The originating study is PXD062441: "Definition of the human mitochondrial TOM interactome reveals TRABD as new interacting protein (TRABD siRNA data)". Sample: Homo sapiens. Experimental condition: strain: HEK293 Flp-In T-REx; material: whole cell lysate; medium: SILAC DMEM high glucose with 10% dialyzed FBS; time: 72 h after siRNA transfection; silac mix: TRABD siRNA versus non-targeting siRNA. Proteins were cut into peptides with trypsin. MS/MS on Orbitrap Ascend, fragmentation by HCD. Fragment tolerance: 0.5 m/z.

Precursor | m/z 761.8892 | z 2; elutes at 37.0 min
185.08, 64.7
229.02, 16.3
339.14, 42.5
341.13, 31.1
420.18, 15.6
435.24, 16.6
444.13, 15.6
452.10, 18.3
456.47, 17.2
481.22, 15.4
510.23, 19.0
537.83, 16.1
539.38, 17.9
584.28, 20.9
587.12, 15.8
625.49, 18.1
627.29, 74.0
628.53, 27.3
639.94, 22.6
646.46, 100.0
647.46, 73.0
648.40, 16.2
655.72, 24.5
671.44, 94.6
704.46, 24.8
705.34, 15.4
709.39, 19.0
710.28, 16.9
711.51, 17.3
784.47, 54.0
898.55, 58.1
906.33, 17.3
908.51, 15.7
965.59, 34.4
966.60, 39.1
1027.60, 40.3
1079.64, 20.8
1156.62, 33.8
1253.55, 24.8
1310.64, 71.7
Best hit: IVGPEENLSQAEAR(+10.01) (0.99)
PTMs: a heavy SILAC label on R14
Chemical formula: C57[13C]6H105N15[15N]4O24
Error: -1.6 ppm
Bonds covered: 9 of 13
Source protein: Procollagen-lysine,2-oxoglutarate 5-dioxygenase 2 (PLOD2, O00469)
Precursor neutral mass: 1521.764 Da
Order not fixed by the main ion series: I1-V2, A11-R14
Peak labels:
185.08 y1 or a2
456.47 y4
584.28 y5
625.49 b6
627.29 y11++
655.72 y12++
671.44 y6
784.47 y7
898.55 y8
1027.60 y9
1156.62 y10
1253.55 y11
1310.64 y12